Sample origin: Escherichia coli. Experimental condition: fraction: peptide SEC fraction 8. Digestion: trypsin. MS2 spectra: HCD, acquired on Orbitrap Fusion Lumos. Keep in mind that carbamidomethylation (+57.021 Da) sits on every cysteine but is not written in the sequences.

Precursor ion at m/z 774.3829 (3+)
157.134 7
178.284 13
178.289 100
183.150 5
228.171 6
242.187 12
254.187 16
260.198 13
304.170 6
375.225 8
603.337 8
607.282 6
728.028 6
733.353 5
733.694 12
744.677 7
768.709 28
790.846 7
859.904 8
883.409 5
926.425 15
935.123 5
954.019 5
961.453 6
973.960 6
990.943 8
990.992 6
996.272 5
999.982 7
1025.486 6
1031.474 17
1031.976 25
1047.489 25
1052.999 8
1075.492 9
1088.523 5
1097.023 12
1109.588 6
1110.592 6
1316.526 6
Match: KVLESAIAN(-nh3)AEHNDGADIDDLK, 70%
Fragment assignments:
- precursor-NH3 3+, 768.709
- b(20) 2+ M+1, 1031.976
- y(20) 2+, 1047.489
- b(20) 2+, 1031.474
- y(18) 2+, 926.425
- y(2), 260.198
- y(2)-H2O, 242.187
- y(21) 2+, 1097.023
- y(10), 1075.492
- y(5), 603.337
- b(17) 2+, 859.904
- y(19) 2+, 990.943
- y(3), 375.225
- y(15) 2+, 790.846
- b(19) 2+, 973.960
- b(2), 228.171
- b(11) M+1, 1110.592
- y(9), 961.453
- b(11), 1109.588